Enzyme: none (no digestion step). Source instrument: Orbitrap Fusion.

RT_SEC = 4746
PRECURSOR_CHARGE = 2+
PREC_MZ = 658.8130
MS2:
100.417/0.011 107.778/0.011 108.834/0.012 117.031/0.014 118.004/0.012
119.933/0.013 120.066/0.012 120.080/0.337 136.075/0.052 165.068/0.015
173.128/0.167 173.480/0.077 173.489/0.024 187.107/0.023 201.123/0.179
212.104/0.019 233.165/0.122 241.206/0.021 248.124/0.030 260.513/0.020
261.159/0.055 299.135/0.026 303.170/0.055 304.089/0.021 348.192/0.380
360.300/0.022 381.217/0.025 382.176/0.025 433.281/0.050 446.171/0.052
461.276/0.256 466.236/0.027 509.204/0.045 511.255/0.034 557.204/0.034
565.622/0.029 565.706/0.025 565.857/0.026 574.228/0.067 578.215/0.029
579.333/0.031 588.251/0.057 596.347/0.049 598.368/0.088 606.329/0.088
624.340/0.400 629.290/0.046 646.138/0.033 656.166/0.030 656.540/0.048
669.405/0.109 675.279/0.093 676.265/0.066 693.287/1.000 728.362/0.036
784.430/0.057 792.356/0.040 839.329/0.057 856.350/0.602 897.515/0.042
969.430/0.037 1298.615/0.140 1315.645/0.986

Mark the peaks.
y1 +T 120.066; y2 +Q 248.124; y4 +NM[Oxidation] 509.204; y6 +PS 693.287; y7 +Y 856.350; y8 +I 969.430; b2 +SL 201.123; b3 +F 348.192; b4 +I 461.276; b5 +Y 624.340; y6-CH4SO 629.290; y6-H2O 675.279; y6-NH3 676.265; y7-CH4SO 792.356; y7-NH3 839.329; b5-H2O 606.329; a2 173.128; a4 433.281; a5 596.347; internal LF-CO 233.165; internal LF 261.159; internal PSN 299.135; internal PSNM[Oxidation] 446.171; internal PSNM[Oxidation]Q 574.228; immonium F 120.080; immonium Y 136.075

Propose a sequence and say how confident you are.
{"SLFIYPSNM[Oxidation]QT": "99%"}

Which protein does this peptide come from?
FMR1-interacting protein NUFIP2 (NUFIP2, Q7Z417), residues 470 to 480.

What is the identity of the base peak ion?
Peak at m/z 693.287, assigned y6: the last 6 residues (PSNMQT), charge 1+.

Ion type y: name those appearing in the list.
y1, y2, y4, y6, y7 and y8.

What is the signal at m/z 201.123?
The signal at m/z 201.123 corresponds to b2, namely the first 2 residues (SL), charge 1+.